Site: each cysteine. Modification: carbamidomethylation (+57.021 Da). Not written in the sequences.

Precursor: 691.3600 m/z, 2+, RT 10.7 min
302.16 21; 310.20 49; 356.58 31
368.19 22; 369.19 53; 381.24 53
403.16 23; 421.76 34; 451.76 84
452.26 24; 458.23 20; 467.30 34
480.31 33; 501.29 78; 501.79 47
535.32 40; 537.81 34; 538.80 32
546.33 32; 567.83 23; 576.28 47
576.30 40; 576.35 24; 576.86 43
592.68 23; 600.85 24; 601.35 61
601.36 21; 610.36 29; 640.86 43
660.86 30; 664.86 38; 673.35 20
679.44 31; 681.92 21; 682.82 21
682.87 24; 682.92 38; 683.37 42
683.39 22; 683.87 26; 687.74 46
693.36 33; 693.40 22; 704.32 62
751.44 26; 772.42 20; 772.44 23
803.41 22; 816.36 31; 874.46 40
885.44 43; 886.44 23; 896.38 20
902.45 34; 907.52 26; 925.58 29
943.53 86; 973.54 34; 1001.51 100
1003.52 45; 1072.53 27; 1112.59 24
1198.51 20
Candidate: TEHAHQVVVAKY
Certainty: 99%
Molecular formula: C62H96N18O18; Precursor mass error: -6.9 ppm; Matched intensity: 28%; Bond coverage: 10 of 11; Protein: WD repeat-containing protein 1 (WDR1, O75083); Position in protein: 55-66; Order not shown by the fragments: E2-H3
Peaks accounted for: y2 (310.20), y3 (381.24), y4 (480.31), y8 (943.53), y11²⁺ (640.86), b3 (368.19), b5 (576.28), b6 (704.32), b7 (803.41), b8 (902.45), b9 (1001.51), b10 (1072.53), b11²⁺ (600.85), y8-H2O (925.58)

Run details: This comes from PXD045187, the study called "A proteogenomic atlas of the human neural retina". The sample under study is from Homo sapiens. Retina homogenised, reduced/alkylated, in-solution digestion with trypsin, chymotrypsin or LysC+AspN; Evosep One C18 (30 samples/day), timsTOF Pro 2, positive mode dda-PASEF. Experimental condition: material: neural retina; clinical group: healthy (no visual impairment). Digest: chymotrypsin. The spectra were recorded on timsTOF Pro 2. Low-resolution MS/MS; allow 0.5 m/z on fragment masses.